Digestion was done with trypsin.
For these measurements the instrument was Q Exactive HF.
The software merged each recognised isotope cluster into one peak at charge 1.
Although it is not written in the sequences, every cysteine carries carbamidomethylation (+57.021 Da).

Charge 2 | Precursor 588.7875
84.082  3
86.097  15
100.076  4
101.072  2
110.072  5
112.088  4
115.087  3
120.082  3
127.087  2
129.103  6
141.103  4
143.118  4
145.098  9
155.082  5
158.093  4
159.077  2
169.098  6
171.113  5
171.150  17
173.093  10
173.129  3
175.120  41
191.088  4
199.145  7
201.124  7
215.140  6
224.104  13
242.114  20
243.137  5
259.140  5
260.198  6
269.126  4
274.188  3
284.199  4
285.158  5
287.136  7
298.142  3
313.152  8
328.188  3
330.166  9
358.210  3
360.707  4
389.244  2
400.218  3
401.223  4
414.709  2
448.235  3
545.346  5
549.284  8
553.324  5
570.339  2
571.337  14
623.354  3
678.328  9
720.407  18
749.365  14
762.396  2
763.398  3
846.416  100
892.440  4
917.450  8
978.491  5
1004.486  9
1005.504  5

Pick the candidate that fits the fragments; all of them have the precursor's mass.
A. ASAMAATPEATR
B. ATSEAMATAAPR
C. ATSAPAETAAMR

C.

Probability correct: 99%
What each peak is: 112.088 = immonium R-NH3, 141.103 = internal AP-CO, 145.098 = a2, 155.082 = b2-H2O, 158.093 = y1-NH3, 159.077 = internal SA, 169.098 = internal AP, 173.093 = b2, 175.120 = y1, 242.114 = b3-H2O, 298.142 = internal PAE, 313.152 = b4-H2O, 414.709 = y8-H2O++, 448.235 = y4, 549.284 = y5, 678.328 = y6, 749.365 = y7, 846.416 = y8, 917.450 = y9, 1004.486 = y10